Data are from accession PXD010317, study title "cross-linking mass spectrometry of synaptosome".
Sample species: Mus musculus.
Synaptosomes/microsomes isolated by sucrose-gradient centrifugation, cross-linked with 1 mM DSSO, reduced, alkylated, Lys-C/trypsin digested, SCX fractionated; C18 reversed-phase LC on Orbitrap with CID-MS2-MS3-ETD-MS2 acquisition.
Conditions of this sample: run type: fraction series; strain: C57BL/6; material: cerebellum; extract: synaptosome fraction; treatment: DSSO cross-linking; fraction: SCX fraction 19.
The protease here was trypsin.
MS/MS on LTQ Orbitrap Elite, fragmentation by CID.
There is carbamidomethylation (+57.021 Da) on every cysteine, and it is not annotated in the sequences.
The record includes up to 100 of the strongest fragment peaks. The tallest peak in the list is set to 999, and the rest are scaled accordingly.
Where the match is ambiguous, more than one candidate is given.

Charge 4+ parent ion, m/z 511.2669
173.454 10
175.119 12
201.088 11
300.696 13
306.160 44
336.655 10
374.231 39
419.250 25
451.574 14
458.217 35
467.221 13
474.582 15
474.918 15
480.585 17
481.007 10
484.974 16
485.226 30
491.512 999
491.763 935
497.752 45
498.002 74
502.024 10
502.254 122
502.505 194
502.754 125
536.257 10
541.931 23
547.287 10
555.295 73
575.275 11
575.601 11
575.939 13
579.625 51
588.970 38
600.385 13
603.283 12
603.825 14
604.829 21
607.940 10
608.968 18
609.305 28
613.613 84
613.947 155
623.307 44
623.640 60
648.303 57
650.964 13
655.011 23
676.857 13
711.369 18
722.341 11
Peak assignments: no ion series assigned
Interpretation: not identified